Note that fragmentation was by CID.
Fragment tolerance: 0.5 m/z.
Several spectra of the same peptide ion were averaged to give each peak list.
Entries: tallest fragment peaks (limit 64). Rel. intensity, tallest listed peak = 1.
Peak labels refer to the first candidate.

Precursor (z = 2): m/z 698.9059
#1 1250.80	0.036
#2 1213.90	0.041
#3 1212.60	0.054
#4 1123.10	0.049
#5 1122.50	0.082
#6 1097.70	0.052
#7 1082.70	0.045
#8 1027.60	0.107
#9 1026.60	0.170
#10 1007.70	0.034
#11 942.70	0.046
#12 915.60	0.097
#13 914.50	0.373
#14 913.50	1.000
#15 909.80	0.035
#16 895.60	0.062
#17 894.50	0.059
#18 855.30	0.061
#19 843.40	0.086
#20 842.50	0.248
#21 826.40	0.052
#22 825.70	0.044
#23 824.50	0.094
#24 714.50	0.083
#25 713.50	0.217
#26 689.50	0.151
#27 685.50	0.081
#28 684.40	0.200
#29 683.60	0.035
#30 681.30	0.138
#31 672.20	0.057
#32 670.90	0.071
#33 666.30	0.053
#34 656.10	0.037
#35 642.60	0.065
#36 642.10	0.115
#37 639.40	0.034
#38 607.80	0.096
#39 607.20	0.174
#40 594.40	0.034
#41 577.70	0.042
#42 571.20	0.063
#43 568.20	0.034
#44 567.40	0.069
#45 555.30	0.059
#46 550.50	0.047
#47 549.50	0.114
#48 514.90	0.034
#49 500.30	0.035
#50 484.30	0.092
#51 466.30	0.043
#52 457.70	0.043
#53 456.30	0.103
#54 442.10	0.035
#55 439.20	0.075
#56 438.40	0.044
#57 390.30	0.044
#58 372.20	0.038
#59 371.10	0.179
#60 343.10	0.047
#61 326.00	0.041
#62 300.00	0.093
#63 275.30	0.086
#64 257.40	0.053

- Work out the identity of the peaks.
  y2	275.30
y3	390.30
y6	713.50
y7	842.50
y8	913.50
y9	1026.60
y10	1097.70
y10(2+)	549.50
y11	1212.60
y11(2+)	607.20
y12(2+)	642.60
b3	300.00
b4	371.10
b5	484.30
b6	555.30
b7	684.40
b9	894.50
b10	1007.70
b11	1122.50
b12	1250.80
y7-H2O	824.50
y8-H2O	895.60
b5-H2O	466.30
b7-H2O	666.30
a4	343.10
a5	456.30
b7 13C	685.50
y6 13C	714.50
y7 13C	843.40
y8 13C	914.50
y9 13C	1027.60

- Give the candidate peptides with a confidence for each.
  1. LADAIAEPLLDKK, probability 99%

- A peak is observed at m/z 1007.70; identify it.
  Identity of m/z 1007.70: b10 - the first 10 residues (LADAIAEPLL), charge 1+.

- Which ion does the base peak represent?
  The peak at m/z 913.50 is the ion y8, which here means the last 8 residues (AEPLLDKK), charge 1+.

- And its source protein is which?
  Protease 3 (ptrA, P05458), residues 145 to 157.

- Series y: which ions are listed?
  y2, y3, y6, y7, y8, y9, y10, y11 and y12.